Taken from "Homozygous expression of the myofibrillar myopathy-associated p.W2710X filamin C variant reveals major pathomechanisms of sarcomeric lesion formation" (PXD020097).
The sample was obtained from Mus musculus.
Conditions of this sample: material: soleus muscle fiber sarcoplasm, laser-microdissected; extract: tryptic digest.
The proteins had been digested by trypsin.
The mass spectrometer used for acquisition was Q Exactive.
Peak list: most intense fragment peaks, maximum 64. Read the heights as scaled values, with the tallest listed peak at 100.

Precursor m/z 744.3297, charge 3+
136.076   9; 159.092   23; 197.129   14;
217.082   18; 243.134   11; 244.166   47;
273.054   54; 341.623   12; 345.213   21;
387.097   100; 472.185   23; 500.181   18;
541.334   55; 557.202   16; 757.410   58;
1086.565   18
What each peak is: 244.166 -> y2 +PK, 345.213 -> y3 +T, 541.334 -> y5 +PV, 757.410 -> y7 +SE, 1086.565 -> y10 +SEI, 273.054 -> b2 +C[Pyro-carbamidomethyl]E, 387.097 -> b3 +N, 500.181 -> b4 +L, 557.202 -> b5 +G, 472.185 -> a4, 197.129 -> PV internal, 217.082 -> ES internal, 243.134 -> EI internal, 159.092 -> imm. W
Best hit: C[Pyro-carbamidomethyl]ENLGGESEWSEISEPVTPK (prob. 0.40)